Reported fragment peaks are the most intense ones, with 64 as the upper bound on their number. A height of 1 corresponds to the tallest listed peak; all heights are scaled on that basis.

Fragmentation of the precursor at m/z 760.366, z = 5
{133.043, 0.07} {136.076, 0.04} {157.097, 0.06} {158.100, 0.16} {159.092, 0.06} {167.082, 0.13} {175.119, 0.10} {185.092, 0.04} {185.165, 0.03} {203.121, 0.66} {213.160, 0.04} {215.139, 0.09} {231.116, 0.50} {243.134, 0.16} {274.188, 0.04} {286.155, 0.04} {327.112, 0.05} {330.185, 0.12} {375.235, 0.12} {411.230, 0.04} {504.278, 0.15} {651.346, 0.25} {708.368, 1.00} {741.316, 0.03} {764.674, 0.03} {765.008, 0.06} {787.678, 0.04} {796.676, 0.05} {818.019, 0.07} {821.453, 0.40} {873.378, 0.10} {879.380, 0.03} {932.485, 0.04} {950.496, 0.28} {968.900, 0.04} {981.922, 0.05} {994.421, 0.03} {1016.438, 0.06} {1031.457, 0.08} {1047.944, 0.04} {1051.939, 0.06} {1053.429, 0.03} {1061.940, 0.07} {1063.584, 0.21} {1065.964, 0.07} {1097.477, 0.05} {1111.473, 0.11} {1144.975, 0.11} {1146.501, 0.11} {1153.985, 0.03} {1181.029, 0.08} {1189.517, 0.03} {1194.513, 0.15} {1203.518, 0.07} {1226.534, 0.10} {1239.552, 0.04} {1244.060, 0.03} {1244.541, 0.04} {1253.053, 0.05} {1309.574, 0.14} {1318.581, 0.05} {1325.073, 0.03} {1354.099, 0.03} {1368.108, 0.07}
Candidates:
  MVVWDEDGFQ[Deamidated]GRRHEFTAEC[Carbamidomethyl]PSVLELGFETVR | favoured
Precursor neutral mass: 3796.794 Da
Peak identities:
- imm C(cam), 133.04
- internal PS-CO, 157.10
- imm W, 159.09
- internal PS-H2O, 167.08
- y1, 175.12
- internal PS, 185.09
- internal VL-CO, 185.17
- a2, 203.12
- internal VL, 213.16
- internal LE-CO, 215.14
- b2, 231.12
- internal LE, 243.13
- y2, 274.19
- internal VW, 286.16
- b3, 330.19
- y3, 375.24
- y7++, 411.23
- y4, 504.28
- y5, 651.35
- y6, 708.37
- b19+++, 764.67
- b19+++ 13C, 765.01
- b20+++, 818.02
- y7, 821.45
- b22+++, 879.38
- y8-H2O, 932.49
- y8, 950.50
- y9, 1063.58
- b19++, 1146.50
- b20++, 1226.53
- b22-H2O++, 1309.57
- b22++, 1318.58
- b23++, 1368.11

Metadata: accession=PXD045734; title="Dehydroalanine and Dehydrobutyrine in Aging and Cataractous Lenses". organism=Homo sapiens. Sample details: material: lens fiber cells; extract: urea-soluble fraction; lens region: inner nucleus. For digestion, trypsin was used. Instrument: Q Exactive (fragmentation by HCD).